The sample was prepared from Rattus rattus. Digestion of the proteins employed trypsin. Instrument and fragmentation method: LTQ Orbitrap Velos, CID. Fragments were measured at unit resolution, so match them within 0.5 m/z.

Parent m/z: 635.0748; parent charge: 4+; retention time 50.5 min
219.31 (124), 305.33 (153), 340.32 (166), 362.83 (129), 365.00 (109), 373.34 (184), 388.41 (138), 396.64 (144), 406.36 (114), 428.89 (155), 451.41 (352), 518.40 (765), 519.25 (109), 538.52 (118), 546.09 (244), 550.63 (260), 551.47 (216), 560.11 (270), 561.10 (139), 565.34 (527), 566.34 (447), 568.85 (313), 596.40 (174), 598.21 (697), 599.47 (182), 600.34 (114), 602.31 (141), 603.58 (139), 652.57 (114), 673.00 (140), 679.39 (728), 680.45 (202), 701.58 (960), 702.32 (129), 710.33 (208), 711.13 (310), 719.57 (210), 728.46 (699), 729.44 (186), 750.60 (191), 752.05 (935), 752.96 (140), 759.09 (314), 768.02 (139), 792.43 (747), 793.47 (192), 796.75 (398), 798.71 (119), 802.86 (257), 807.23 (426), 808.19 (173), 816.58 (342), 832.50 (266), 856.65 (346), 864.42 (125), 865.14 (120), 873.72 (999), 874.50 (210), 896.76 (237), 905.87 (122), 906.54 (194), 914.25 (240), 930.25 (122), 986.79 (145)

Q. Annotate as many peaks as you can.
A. {"b1": 406.36, "y4(2+)": 428.89, "y2": 565.34, "y8(2+)": 673.00, "b3": 679.39, "b3 13C": 680.45, "y9(2+)": 701.58, "b10(2+)": 719.57, "y3": 728.46, "y3 13C": 729.44, "y10(2+)": 752.05, "b11-18(2+)": 759.09, "b11(2+)": 768.02, "b4": 792.43, "b4 13C": 793.47, "y11(2+)": 816.58, "b12-18(2+)": 832.50, "y4": 856.65, "y12(2+)": 873.72, "b5": 906.54, "y13(2+)": 930.25, "y14(2+) or b14(2+)": 986.79}

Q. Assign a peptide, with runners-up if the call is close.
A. [+304.2054]-TC[+57.0215]LLNETGDEPFQYK[+304.2054]N, probability 99%

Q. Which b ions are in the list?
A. b1, b3, b4, b5, b10 and b11.